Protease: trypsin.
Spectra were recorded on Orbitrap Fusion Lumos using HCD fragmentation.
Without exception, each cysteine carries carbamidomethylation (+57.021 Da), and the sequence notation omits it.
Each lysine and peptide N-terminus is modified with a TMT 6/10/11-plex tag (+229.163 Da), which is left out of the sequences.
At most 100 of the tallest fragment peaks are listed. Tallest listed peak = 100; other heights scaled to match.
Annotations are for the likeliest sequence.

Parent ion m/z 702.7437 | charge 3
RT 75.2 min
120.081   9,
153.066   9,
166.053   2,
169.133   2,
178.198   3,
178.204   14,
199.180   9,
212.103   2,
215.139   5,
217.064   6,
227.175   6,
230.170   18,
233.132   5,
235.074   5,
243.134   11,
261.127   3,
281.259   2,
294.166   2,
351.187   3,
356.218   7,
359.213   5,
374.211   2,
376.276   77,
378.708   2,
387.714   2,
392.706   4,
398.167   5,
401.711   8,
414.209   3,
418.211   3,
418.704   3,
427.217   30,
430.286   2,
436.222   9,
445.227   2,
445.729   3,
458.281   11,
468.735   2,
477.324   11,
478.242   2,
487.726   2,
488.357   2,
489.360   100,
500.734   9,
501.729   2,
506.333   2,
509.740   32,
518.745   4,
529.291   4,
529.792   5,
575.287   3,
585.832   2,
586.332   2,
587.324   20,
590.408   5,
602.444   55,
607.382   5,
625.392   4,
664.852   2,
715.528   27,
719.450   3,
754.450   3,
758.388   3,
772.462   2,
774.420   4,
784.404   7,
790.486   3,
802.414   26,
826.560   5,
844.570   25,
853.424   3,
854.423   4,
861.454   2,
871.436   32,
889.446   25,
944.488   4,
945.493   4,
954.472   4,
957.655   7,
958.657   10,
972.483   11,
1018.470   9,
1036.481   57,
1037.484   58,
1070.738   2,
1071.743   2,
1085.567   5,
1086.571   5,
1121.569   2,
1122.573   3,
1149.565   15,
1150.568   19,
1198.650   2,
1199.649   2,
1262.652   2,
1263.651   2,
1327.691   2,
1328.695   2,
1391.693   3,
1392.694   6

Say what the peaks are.
199.180: internal-IL-CO | 215.139: internal-LE-CO | 217.064: internal-SM[+15.9949]-H2O | 227.175: internal-IL | 230.170: whole tag | 233.132: internal-M[+15.9949]I-CO | 235.074: internal-SM[+15.9949] | 243.134: internal-LE | 261.127: internal-M[+15.9949]I | 356.218: internal-ILE | 359.213: b1 | 374.211: internal-M[+15.9949]IL | 376.276: y1 | 430.286: a2 | 458.281: b2 | 489.360: y2 | 587.324: b3 | 602.444: y3 | 715.528: y4 | 774.420: a5 | 784.404: b5-H2O | 802.414: b5 | 826.560: y5-H2O | 844.570: y5 | 861.454: a6 | 871.436: b6-H2O | 889.446: b6 | 957.655: y6 | 972.483: b7-CH4SO | 1018.470: b7-H2O | 1036.481: b7 | 1037.484: b7 isotope | 1070.738: y7 | 1071.743: y7 isotope | 1085.567: b8-CH4SO | 1086.571: b8-CH4SO isotope | 1121.569: a8 | 1149.565: b8 | 1150.568: b8 isotope | 1198.650: b9-CH4SO | 1199.649: b9-CH4SO isotope | 1262.652: b9 | 1263.651: b9 isotope | 1327.691: b10-CH4SO | 1328.695: b10-CH4SO isotope | 1391.693: b10

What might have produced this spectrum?
EVENTSM[+15.9949]ILELIIK
P(correct): 0.99
Could also be: -

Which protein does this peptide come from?
GTPase IMAP family member 4 (Gimap4, Q99JY3), residues 300 to 313.

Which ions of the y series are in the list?
y1, y2, y3, y4, y5, y6 and y7.

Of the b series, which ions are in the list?
b1, b2, b3, b5, b6, b7, b8, b9 and b10.

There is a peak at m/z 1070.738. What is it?
m/z 1070.738 corresponds to y7, i.e. the last 7 residues (ILELIIK), charge 1+.